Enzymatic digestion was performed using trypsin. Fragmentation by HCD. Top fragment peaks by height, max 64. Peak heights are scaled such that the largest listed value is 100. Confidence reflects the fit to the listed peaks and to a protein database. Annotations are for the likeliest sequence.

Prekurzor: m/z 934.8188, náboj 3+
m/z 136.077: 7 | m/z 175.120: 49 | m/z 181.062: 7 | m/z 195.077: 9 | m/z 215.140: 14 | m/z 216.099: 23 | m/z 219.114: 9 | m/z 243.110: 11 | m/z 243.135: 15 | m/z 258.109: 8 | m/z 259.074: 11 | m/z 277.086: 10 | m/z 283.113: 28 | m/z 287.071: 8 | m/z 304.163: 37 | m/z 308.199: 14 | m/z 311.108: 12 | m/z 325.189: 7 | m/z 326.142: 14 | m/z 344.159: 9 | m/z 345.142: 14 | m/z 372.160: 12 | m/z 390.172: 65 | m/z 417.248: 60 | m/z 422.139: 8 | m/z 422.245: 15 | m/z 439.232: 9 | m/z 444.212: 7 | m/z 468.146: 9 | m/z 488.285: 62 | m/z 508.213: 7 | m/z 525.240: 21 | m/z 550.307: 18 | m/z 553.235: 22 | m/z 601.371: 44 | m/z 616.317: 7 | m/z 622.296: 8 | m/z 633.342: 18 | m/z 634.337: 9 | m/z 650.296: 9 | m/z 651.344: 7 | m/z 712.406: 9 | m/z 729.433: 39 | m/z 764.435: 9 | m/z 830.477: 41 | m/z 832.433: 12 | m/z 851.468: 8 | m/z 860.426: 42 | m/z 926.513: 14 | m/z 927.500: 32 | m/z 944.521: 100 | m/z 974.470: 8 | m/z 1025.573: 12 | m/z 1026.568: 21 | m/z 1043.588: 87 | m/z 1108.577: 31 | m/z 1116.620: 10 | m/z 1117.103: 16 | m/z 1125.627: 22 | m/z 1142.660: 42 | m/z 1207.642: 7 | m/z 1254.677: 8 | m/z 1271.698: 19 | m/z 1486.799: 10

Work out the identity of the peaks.
175.120 y1
304.163 y2
417.248 y3
488.285 y4
601.371 y5
729.433 y6
830.477 y7
944.521 y8
1043.588 y9
1142.660 y10
1271.698 y11
1486.799 y13
243.135 b2
390.172 b3
553.235 b4
650.296 b5
860.426 b7
974.470 b8
712.406 y6-NH3
926.513 y8-H2O
927.500 y8-NH3
1025.573 y9-H2O
1026.568 y9-NH3
1254.677 y11-NH3
1117.103 y20-NH3++
372.160 b3-H2O
215.140 a2
525.240 a4
622.296 a5
832.433 a7
216.099 internal SQ
243.110 internal NQ
258.109 internal QE
259.074 internal EM[Oxidation]-H2O
277.086 internal EM[Oxidation]
283.113 internal M[Oxidation]Y-CO
308.199 internal PPL
311.108 internal M[Oxidation]Y
325.189 internal PLN
344.159 internal NQT
345.142 internal SQE
422.245 internal PPLN
444.212 internal SQEV
136.077 imm Y

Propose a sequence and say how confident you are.
- LEM[Oxidation]YPPLNQTLSQEVVNTQLALER | secure

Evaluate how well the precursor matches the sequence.
Theoretical m/z = 934.8163, thus error = +2.7 ppm.

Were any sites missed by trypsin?
No, none.

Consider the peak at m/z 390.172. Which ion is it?
Peak at m/z 390.172, assigned b3: the first 3 residues (LEM), charge 1+.